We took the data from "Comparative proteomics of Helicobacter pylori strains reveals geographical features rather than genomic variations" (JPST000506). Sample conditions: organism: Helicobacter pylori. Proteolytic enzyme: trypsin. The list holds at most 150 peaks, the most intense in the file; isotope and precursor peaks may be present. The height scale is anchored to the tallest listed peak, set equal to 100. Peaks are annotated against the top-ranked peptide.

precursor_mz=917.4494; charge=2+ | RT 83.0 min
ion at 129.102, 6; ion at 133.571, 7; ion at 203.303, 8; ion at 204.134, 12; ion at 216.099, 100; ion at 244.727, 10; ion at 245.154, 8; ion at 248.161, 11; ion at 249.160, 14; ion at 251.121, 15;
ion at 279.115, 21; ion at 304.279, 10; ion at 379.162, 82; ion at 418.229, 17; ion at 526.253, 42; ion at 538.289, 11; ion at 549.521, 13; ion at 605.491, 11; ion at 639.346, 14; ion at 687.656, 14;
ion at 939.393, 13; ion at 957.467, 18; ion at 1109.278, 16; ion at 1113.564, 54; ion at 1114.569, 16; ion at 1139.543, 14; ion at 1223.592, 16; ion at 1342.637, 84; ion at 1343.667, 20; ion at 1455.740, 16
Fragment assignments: 204.134 [y2] | 418.229 [y4] | 957.467 [y9] | 1113.564 [y11] | 1342.637 [y13] | 1455.740 [y14] | 216.099 [b2] | 379.162 [b3] | 129.102 [y1-H2O] | 1223.592 [y12-H2O] | 1114.569 [y11 isotope]
Best candidate: SQYLTQGVDSSHIVDGK (weak, 60%); or SQYITQGVDSSHIVDGK (very weak, 30%)